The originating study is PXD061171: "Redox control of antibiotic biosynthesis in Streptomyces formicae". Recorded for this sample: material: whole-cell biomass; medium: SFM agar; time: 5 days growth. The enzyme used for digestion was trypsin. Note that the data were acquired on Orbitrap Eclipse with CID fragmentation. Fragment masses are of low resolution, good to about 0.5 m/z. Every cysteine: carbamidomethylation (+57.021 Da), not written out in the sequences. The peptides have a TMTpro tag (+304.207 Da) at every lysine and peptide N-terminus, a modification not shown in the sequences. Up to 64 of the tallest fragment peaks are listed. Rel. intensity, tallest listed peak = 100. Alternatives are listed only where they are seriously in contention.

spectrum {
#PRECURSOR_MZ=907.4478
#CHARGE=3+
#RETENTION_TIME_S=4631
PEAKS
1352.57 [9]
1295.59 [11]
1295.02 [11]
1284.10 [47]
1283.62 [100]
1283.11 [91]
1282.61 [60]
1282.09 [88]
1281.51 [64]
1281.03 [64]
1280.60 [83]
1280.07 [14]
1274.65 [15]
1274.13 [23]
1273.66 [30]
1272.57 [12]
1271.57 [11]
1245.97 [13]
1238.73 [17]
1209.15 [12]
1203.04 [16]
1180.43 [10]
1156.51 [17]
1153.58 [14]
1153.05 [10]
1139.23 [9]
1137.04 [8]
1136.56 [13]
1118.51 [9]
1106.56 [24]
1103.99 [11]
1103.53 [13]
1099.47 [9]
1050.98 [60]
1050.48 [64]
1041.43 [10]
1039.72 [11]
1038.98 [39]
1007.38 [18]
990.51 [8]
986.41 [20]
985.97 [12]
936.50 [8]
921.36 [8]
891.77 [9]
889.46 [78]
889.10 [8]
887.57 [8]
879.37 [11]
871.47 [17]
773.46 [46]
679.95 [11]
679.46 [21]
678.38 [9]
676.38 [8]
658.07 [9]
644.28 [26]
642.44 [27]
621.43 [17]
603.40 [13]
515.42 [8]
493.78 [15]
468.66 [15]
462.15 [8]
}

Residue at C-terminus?
That is arginine (R).

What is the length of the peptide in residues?
It contains 24 residues.

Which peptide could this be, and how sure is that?
1. GSGDEEGAVAGELEEARDEVVAAR, secure

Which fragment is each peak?
493.78 [y9²⁺] | 515.42 [y5 or y14³⁺] | 621.43 [b4] | 644.28 [y6] | 679.46 [y12²⁺] | 879.37 [b6] | 921.36 [y18²⁺] | 936.50 [b7] | 985.97 [y19²⁺] | 986.41 [y9] | 1007.38 [b8] | 1038.98 [b18²⁺] | 1050.48 [y20²⁺] | 1103.53 [b19²⁺] | 1106.56 [b9] | 1136.56 [y22²⁺] | 1153.05 [b20²⁺] | 1180.43 [y23²⁺] | 1273.66 [b23²⁺]

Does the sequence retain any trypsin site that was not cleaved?
1: after R17.

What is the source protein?
Uncharacterized protein (KY5_1928c, A0A291Q612), residues 39 to 62.

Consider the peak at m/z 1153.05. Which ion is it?
The ion b20²⁺ gives the peak at m/z 1153.05; it corresponds to the first 20 residues (GSGDEEGAVAGELEEARDEV), charge 2+.